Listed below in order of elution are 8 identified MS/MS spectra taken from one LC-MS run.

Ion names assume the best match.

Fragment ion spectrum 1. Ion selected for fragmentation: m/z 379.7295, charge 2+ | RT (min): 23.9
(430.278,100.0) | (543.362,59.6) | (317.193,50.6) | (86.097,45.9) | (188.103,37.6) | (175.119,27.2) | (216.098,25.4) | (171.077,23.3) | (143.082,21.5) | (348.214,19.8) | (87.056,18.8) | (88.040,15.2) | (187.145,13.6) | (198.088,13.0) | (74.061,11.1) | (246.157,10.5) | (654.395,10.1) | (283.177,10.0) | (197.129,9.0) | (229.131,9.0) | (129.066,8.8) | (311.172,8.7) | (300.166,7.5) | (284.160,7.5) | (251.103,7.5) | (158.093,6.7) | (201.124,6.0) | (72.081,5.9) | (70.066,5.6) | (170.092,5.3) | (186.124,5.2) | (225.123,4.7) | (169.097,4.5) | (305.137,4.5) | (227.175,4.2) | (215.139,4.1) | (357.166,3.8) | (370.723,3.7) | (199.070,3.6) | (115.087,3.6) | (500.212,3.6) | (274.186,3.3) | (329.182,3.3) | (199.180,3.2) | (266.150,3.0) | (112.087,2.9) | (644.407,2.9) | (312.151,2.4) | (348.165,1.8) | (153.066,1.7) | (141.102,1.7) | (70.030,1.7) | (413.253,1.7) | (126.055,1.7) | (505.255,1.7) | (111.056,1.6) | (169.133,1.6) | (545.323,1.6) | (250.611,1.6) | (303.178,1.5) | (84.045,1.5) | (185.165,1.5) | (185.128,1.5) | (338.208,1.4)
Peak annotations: 175.12 -> y(1)+ +R; 246.16 -> y(2)+ +A; 317.19 -> y(3)+ +A; 430.28 -> y(4)+ +L; 543.36 -> y(5)+ +L; 644.41 -> y(6)+ +T; 216.10 -> b(2)+ +NT; 329.18 -> b(3)+ +L; 158.09 -> y(1)-NH3+; 229.13 -> y(2)-NH3+; 300.17 -> y(3)-NH3+; 413.25 -> y(4)-NH3+; 198.09 -> b(2)-H2O+; 199.07 -> b(2)-NH3+; 311.17 -> b(3)-H2O+; 87.06 -> a(1)+; 188.10 -> a(2)+; 370.72 -> prec-H2O++; 115.09 -> int(AA-CO); 143.08 -> int(AA); 185.13 -> int(LA); 187.15 -> int(TL-CO); 197.13 -> int(TL-H2O); 199.18 -> int(LL-CO); 215.14 -> int(TL); 227.18 -> int(LL); 74.06 -> imm(T); 86.10 -> imm(L/I); 112.09 -> imm(R-NH3)
Peptide call: NTLLAAR
P(correct): 99%
Calculated monoisotopic mass: 757.4446 Da
Precursor error: -0.3 ppm
Intensity explained: 74%
Source protein: Bifunctional protein FolD 2 (folD2, Q0RI14)
Observed mass: 757.444 Da

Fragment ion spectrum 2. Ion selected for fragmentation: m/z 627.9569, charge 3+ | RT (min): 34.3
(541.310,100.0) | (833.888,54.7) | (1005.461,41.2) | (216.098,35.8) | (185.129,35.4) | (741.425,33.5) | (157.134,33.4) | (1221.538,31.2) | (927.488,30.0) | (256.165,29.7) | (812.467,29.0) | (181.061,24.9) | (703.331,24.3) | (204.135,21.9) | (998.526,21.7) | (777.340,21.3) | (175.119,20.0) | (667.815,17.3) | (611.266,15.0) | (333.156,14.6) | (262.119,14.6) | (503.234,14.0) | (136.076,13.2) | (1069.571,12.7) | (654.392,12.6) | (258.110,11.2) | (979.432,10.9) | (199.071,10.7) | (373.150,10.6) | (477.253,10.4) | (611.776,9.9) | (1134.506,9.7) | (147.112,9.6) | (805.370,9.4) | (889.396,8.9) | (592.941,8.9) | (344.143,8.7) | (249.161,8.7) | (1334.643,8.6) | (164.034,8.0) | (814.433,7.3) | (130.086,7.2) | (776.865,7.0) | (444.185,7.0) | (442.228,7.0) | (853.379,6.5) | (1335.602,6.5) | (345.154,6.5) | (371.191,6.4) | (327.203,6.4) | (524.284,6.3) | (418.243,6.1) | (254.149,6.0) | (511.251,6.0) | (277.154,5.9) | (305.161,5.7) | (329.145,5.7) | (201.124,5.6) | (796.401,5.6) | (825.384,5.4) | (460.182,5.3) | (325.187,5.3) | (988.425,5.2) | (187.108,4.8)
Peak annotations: 147.11 -> y(1)+ +K; 204.14 -> y(2)+ +G; 477.25 -> y(4)+ +C[+57.0215]L; 1005.46 -> y(8)+; 503.23 -> y(8)++; 1221.54 -> y(10)+ +SE; 611.27 -> y(10)++; 667.82 -> y(11)++ +L; 703.33 -> y(12)++ +A; 776.87 -> y(13)++ +F; 805.37 -> y(14)++ +G; 833.89 -> y(15)++ +G; 216.10 -> b(2)+ +SQ; 130.09 -> y(1)-NH3+; 187.11 -> y(2)-NH3+; 988.43 -> y(8)-NH3+; 825.38 -> y(15)-NH3++; 889.40 -> y(16)-NH3++; 199.07 -> b(2)-NH3+; 460.18 -> b(5)-NH3+; 262.12 -> int(GGF); 333.16 -> int(GGFA)
Peptide call: SQGGFALSEPC[+57.0215]RDC[+57.0215]LGK
P(correct): 99%
Calculated monoisotopic mass: 1880.8509 Da
Precursor error: -1.1 ppm
Intensity explained: 37%
Source protein: Chaperone protein DnaJ (dnaJ, Q0RBC2)
Observed mass: 1880.849 Da
Probably mixed in: ALAADASLPPATR (2+, m/z 627.35): 175.12 -> y(1)+; 185.13 -> b(2)+; 256.17 -> b(3)+; 327.20 -> b(4)+; 442.23 -> b(5)+; 541.31 -> y(5)+; 654.39 -> y(6)+; 741.43 -> y(7)+; 812.47 -> y(8)+; 927.49 -> y(9)+; 998.53 -> y(10)+; 1069.57 -> y(11)+

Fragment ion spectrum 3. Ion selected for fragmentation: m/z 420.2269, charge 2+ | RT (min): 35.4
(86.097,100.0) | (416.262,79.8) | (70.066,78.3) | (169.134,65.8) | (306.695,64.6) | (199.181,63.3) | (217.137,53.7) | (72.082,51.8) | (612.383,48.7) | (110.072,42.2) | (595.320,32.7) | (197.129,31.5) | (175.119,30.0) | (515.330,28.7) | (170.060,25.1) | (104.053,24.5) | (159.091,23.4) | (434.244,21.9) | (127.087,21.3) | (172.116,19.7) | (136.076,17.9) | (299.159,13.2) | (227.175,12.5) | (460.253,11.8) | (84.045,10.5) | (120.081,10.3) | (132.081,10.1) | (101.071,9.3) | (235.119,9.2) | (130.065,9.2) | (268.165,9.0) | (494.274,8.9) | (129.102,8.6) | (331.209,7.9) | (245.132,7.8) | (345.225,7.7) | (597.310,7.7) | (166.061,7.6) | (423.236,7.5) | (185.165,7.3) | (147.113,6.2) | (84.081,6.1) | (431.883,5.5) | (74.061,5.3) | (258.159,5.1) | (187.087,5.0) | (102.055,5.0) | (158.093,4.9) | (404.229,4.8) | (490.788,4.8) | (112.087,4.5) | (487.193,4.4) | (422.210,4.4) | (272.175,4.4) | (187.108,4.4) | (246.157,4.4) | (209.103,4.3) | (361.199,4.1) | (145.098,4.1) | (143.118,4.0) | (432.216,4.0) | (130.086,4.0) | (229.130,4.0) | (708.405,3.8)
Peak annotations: 175.12 -> y(1)+ +R; 423.24 -> y(3)+ +FT; 494.27 -> y(4)+ +A; 595.32 -> y(5)+ +T; 708.41 -> y(6)+ +L; 245.13 -> b(2)+ +ML; 158.09 -> y(1)-NH3+; 258.16 -> y(2)-H2O+; 217.14 -> a(2)+; 74.06 -> imm(T); 86.10 -> imm(L/I); 104.05 -> imm(M); 112.09 -> imm(R-NH3); 120.08 -> imm(F)
Peptide call: MLTAFTR
P(correct): 98%
Calculated monoisotopic mass: 838.4371 Da
Precursor error: +2.5 ppm
Intensity explained: 25%
Source protein: Protein translocase subunit SecY (secY, Q0RRQ1)
Observed mass: 838.439 Da
Probably mixed in: LIPVAVAR (2+, m/z 419.78): 227.18 -> b(2)+; 246.16 -> y(2)+; 345.23 -> y(3)+; 416.26 -> y(4)+; 515.33 -> y(5)+; 612.38 -> y(6)+

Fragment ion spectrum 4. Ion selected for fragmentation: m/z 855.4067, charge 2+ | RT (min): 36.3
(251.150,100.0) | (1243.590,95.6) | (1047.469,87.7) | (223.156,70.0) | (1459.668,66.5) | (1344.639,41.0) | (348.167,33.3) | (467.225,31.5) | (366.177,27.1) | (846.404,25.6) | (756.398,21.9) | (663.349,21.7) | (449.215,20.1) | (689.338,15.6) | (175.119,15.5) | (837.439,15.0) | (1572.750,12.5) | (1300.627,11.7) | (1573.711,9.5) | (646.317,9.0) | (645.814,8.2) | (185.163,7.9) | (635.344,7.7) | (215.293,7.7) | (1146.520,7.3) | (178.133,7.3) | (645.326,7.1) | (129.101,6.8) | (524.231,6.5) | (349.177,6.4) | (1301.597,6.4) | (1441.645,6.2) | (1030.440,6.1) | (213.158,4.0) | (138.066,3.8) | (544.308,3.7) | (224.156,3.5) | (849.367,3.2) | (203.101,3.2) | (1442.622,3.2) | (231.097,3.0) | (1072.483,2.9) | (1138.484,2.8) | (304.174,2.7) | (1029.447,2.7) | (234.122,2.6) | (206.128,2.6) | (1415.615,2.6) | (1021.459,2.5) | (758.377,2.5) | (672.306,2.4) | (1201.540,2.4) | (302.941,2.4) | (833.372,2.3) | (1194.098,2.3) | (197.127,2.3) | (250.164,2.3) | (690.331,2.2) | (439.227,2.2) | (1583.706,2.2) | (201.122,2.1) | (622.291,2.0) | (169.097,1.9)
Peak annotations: 175.12 -> y(1)+ +R; 689.34 -> y(6)+; 849.37 -> y(7)+ +C[+57.0215]; 1047.47 -> y(9)+ +PT; 1243.59 -> y(11)+ +PV; 1344.64 -> y(12)+ +T; 1459.67 -> y(13)+ +D; 1572.75 -> y(14)+ +L; 251.15 -> b(2)+ +HL; 366.18 -> b(3)+ +D; 467.23 -> b(4)+ +T; 663.35 -> b(6)+ +PV; 672.31 -> y(6)-NH3+; 1030.44 -> y(9)-NH3+; 1441.65 -> y(13)-H2O+; 348.17 -> b(3)-H2O+; 449.22 -> b(4)-H2O+; 223.16 -> a(2)+; 439.23 -> a(4)+; 846.40 -> prec-H2O++; 197.13 -> int(PV)
Peptide call: HLDTPVPTC[+57.0215]PGWSSR
P(correct): 99%
Calculated monoisotopic mass: 1708.7991 Da
Precursor error: -0.2 ppm
Intensity explained: 76%
Source protein: Mycothiol-dependent maleylpyruvate isomerase metal-binding domain-containing protein (FRAAL6196, Q0RCK5)
Observed mass: 1708.799 Da

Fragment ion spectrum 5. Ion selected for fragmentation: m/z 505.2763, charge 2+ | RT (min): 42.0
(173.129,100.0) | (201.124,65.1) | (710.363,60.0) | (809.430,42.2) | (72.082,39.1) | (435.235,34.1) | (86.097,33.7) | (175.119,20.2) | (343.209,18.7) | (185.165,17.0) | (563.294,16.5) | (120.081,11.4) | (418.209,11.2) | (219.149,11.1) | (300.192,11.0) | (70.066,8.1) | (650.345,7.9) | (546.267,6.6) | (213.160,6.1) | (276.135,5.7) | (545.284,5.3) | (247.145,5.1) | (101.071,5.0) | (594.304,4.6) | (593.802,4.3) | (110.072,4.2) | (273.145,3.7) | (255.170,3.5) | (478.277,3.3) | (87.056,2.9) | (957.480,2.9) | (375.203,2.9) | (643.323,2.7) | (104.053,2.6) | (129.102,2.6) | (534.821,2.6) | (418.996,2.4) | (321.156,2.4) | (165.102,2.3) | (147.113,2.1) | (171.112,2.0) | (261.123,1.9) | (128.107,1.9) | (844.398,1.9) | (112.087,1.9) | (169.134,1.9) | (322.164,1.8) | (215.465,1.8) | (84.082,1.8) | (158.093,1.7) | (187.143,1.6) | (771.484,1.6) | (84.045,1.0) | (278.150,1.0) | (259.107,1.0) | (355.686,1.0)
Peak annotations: 175.12 -> y(1)+ +R; 435.24 -> y(3)+ +PY; 563.29 -> y(4)+ +Q; 710.36 -> y(5)+ +F; 355.69 -> y(5)++; 809.43 -> y(6)+ +V; 201.12 -> b(2)+ +SL; 300.19 -> b(3)+ +V; 158.09 -> y(1)-NH3+; 321.16 -> y(2)-NH3+; 418.21 -> y(3)-NH3+; 545.28 -> y(4)-H2O+; 546.27 -> y(4)-NH3+; 173.13 -> a(2)+; 185.17 -> int(LV-CO); 213.16 -> int(LV); 219.15 -> int(VF-CO); 247.15 -> int(VF); 261.12 -> int(PY); 276.14 -> int(FQ); 375.20 -> int(VFQ); 70.07 -> imm(P); 72.08 -> imm(V); 84.05 -> imm(Q-NH3); 86.10 -> imm(L/I); 101.07 -> imm(Q); 112.09 -> imm(R-NH3); 120.08 -> imm(F)
Peptide call: SLVFQPYR
P(correct): 99%
Calculated monoisotopic mass: 1008.5393 Da
Precursor error: -1.2 ppm
Intensity explained: 85%
Source protein: Ornithine carbamoyltransferase (argF, Q0RFB0)
Observed mass: 1008.538 Da

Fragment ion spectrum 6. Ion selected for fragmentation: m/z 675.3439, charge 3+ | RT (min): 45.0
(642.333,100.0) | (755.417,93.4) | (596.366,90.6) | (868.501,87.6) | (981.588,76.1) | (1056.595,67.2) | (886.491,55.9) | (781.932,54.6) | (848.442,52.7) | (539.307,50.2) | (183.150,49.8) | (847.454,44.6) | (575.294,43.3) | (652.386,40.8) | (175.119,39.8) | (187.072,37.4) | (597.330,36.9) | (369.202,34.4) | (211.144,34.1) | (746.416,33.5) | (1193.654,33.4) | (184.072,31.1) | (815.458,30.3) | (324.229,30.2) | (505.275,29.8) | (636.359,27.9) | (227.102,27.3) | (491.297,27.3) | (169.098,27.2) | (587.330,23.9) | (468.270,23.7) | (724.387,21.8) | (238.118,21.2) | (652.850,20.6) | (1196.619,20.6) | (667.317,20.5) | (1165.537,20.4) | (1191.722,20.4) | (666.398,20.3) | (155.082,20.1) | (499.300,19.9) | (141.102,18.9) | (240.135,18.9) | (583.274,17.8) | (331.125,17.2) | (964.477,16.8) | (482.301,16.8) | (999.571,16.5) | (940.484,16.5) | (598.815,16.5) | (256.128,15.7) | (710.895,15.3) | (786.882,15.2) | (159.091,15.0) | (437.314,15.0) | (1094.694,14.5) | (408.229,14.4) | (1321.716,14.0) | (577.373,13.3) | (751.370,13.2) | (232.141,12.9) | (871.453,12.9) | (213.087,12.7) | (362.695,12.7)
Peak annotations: 175.12 -> y(1)+ +R; 232.14 -> y(2)+ +G; 369.20 -> y(3)+ +H; 468.27 -> y(4)+ +V; 539.31 -> y(5)+ +A; 652.39 -> y(6)+ +L; 815.46 -> y(7)+ +Y; 408.23 -> y(7)++; 886.49 -> y(8)+ +A; 999.57 -> y(9)+ +I; 1056.60 -> y(10)+ +G; 1193.65 -> y(11)+ +H; 597.33 -> y(11)++; 1321.72 -> y(12)+ +Q; 710.90 -> y(13)++ +V; 746.42 -> y(14)++ +A; 781.93 -> y(15)++ +A; 847.45 -> y(16)++ +M; 940.48 -> y(18)++ +GE; 331.13 -> b(4)+; 652.85 -> y(12)-NH3++; 184.07 -> b(3)-H2O+
Peptide call: GSGEMAAVQHGIAYLAVHGR
P(correct): 99%
Calculated monoisotopic mass: 2023.0058 Da
Precursor error: +2.0 ppm
Intensity explained: 35%
Source protein: Transferase (Partial match) (FRAAL2254, Q0RNI5)
Observed mass: 2023.010 Da

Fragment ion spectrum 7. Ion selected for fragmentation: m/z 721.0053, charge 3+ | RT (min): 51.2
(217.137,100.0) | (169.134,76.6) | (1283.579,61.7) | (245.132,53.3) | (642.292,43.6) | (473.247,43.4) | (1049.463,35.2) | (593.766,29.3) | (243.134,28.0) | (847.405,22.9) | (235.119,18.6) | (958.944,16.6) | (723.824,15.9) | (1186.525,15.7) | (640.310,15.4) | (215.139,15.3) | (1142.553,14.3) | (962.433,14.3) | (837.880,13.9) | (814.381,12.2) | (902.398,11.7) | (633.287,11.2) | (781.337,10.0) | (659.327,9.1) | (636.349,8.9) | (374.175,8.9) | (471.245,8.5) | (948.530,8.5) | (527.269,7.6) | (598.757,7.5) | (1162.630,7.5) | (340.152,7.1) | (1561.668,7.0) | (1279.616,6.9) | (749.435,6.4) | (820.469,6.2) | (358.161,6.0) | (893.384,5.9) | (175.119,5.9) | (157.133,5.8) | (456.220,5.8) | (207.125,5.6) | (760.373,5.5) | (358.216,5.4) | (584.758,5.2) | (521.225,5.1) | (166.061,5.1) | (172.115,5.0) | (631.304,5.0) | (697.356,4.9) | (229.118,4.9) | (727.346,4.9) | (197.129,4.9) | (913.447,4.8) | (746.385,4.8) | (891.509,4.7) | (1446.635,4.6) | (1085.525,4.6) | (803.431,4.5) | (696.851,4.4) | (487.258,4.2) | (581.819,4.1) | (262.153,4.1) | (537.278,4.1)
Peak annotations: 175.12 -> y(1)+ +R; 262.15 -> y(2)+ +S; 473.25 -> y(4)+ +PN; 659.33 -> y(5)+ +W; 760.37 -> y(6)+ +T; 847.41 -> y(7)+ +S; 962.43 -> y(8)+ +D; 1049.46 -> y(9)+ +S; 1186.53 -> y(10)+ +H; 593.77 -> y(10)++; 1283.58 -> y(11)+ +P; 642.29 -> y(11)++; 1446.64 -> y(12)+ +Y; 723.82 -> y(12)++; 1561.67 -> y(13)+ +D; 781.34 -> y(13)++; 837.88 -> y(14)++ +I; 902.40 -> y(15)++ +E; 958.94 -> y(16)++ +L; 245.13 -> b(2)+ +IM; 358.22 -> b(3)+ +L; 487.26 -> b(4)+ +E; 456.22 -> y(4)-NH3+; 584.76 -> y(10)-H2O++; 633.29 -> y(11)-H2O++; 697.36 -> b(6)-H2O+; 217.14 -> a(2)+; 207.13 -> int(PH-CO); 215.14 -> int(LE-CO); 229.12 -> int(ID); 235.12 -> int(PH); 243.13 -> int(LE); 340.15 -> int(EID-H2O); 358.16 -> int(EID); 374.18 -> int(MLE); 471.25 -> int(LEID); 521.23 -> int(EIDY)
Peptide call: IMLEIDYPHSDSTWPNSR
P(correct): 99%
Calculated monoisotopic mass: 2159.9946 Da
Precursor error: -0.2 ppm
Intensity explained: 73%
Source protein: Amidohydrolase-related domain-containing protein (FRAAL3131, Q0RL30)
Observed mass: 2159.994 Da

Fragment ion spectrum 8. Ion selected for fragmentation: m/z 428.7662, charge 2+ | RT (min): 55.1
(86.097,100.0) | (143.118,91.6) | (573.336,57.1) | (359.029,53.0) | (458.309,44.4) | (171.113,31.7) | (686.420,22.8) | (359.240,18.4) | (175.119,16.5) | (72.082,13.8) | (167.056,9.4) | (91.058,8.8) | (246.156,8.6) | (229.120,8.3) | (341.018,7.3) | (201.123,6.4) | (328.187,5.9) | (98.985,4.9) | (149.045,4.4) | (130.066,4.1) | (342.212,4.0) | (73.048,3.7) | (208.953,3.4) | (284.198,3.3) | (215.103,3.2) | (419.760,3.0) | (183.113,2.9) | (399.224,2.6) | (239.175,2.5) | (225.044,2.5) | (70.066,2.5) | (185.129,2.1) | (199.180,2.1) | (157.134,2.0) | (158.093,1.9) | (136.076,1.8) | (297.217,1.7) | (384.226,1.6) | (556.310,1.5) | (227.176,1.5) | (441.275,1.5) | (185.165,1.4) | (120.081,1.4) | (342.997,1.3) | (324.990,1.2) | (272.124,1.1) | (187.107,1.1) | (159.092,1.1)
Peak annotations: 175.12 -> y(1)+ +R; 246.16 -> y(2)+ +A; 359.24 -> y(3)+ +L; 458.31 -> y(4)+ +V; 573.34 -> y(5)+ +D; 686.42 -> y(6)+ +L; 171.11 -> b(2)+ +GL; 284.20 -> b(3)+ +L; 399.22 -> b(4)+ +D; 158.09 -> y(1)-NH3+; 342.21 -> y(3)-NH3+; 556.31 -> y(5)-NH3+; 143.12 -> a(2)+; 419.76 -> prec-H2O++; 157.13 -> int(LA-CO); 185.13 -> int(LA); 187.11 -> int(DV-CO); 199.18 -> int(LL-CO); 201.12 -> int(LD-CO); 215.10 -> int(DV); 227.18 -> int(LL); 229.12 -> int(LD); 328.19 -> int(LDV); 72.08 -> imm(V); 86.10 -> imm(L/I)
Peptide call: GLLDVLAR
P(correct): 99%
Calculated monoisotopic mass: 855.5178 Da
Precursor error: +0.1 ppm
Intensity explained: 79%
Source protein: 5'-3' exonuclease (FRAAL3760, Q0RJA9)
Observed mass: 855.518 Da

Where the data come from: Species: Frankia alni ACN14a. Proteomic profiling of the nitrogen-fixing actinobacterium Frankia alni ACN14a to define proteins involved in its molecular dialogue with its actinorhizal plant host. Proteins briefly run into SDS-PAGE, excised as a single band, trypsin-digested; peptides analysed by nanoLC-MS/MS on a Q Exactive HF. Sample conditions: strain: ACN14a. Protease used: trypsin.